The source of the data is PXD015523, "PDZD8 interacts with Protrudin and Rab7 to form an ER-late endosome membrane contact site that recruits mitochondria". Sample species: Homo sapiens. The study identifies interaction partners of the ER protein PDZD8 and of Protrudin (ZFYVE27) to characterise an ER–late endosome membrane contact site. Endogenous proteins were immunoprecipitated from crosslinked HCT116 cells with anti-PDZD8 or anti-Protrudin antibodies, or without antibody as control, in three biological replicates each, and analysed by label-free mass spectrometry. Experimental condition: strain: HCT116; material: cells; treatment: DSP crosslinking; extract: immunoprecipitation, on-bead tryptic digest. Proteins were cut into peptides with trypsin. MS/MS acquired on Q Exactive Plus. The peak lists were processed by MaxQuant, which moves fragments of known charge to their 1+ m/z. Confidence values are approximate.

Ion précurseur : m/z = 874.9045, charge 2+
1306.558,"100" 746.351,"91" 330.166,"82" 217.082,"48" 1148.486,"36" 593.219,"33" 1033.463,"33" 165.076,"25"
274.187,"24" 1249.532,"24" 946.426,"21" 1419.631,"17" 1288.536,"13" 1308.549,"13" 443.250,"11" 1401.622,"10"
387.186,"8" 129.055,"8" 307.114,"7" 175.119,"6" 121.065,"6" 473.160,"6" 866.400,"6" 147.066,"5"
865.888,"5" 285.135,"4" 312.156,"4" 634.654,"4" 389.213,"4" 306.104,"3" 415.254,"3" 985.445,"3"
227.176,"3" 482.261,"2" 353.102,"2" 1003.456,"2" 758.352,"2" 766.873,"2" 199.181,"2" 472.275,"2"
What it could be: {"SELLGTDSAEPEMDVR": "firm, 99%"}
Molecular formula: C71H117N19O30S
Calculated monoisotopic mass: 1747.7934 Da
Intensity explained: 83%
Cleavages seen: 11 of 15
From protein: Vesicle transport protein USE1 (USE1, Q9NZ43)
Protein positions: 123-138
Explained peaks: 175.119 y1, 199.181 internal LL-28, 217.082 b2, 227.176 internal LL, 274.187 y2, 312.156 b3-18, 330.166 b3, 387.186 internal LGTD, 389.213 y3, 415.254 a4, 443.250 b4, 482.261 b5-18, 746.351 y6, 758.352 y14-17^2+, 766.873 y14^2+, 865.888 precursor-18^2+, 866.400 precursor-17^2+, 946.426 y8, 985.445 b10-18, 1003.456 b10, 1033.463 y9, 1148.486 y10, 1249.532 y11, 1288.536 y12-18, 1306.558 y12, 1401.622 y13-18, 1419.631 y13